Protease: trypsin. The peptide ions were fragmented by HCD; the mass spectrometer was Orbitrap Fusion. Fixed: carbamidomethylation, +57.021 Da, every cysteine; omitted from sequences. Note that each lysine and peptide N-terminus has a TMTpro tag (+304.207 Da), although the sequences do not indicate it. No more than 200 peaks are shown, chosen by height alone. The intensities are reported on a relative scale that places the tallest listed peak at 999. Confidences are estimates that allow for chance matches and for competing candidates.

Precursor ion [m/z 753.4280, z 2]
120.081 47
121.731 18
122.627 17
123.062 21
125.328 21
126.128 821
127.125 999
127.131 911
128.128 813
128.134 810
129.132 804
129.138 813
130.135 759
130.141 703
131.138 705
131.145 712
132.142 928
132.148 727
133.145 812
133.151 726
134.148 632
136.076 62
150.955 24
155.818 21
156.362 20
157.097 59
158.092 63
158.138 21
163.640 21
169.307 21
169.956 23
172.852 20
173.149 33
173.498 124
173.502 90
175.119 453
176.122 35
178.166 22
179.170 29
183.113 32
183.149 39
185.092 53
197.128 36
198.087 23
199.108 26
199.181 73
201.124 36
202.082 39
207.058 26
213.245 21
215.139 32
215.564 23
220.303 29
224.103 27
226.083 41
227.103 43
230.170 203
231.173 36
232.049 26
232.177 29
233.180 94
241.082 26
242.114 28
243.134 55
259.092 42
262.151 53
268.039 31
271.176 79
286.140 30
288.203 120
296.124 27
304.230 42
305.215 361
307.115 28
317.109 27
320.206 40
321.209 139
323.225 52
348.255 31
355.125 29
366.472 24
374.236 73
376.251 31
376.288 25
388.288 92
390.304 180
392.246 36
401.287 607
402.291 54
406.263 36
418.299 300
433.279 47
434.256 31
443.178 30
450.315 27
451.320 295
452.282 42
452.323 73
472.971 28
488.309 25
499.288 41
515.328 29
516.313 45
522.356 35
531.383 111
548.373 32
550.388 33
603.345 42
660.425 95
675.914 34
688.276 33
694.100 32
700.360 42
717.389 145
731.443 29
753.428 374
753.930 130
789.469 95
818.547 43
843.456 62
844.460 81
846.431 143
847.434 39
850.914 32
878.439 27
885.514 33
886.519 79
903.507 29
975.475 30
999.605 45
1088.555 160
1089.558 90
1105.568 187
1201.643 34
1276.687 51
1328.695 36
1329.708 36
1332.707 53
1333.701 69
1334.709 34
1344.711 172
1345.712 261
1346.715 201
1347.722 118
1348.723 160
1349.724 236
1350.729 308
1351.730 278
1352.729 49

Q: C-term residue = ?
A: R, that is, arginine.

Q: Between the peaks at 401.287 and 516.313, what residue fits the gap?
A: The separation is 115.026, consistent with aspartate (D) at residue mass 115.027.

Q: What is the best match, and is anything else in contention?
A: ILEENSDLIR
How sure: very strong

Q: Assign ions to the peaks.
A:
- 126.128: tag reporter
- 127.125: tag reporter
- 127.131: tag reporter
- 128.128: tag reporter
- 128.134: tag reporter
- 129.132: tag reporter
- 129.138: tag reporter
- 130.135: tag reporter
- 130.141: tag reporter
- 131.138: tag reporter
- 131.145: tag reporter
- 132.142: tag reporter
- 132.148: tag reporter
- 133.145: tag reporter
- 133.151: tag reporter
- 134.148: tag reporter
- 158.092: y1-NH3
- 175.119: y1
- 176.122: y1 M+1
- 271.176: y2-NH3
- 288.203: y2
- 305.215: whole tag
- 317.109: NSD internal
- 390.304: a1
- 401.287: y3
- 402.291: y3 M+1
- 418.299: b1
- 499.288: y4-NH3
- 516.313: y4
- 531.383: b2
- 603.345: y5
- 660.425: b3
- 700.360: y6-NH3
- 717.389: y6
- 753.428: prec 2+
- 753.930: prec 2+ M+1
- 789.469: b4
- 846.431: y7
- 847.434: y7 M+1
- 903.507: b5
- 975.475: y8
- 1088.555: y9
- 1089.558: y9 M+1
- 1105.568: b7

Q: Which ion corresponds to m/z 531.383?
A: Ion b2 is the peak at m/z 531.383: the first 2 residues (IL), charge 1+.

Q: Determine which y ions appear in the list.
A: y1, y2, y3, y4, y5, y6, y7, y8 and y9.

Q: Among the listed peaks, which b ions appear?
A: b1, b2, b3, b4, b5 and b7.

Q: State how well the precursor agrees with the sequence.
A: Calc. m/z 753.4284, error -0.5 ppm.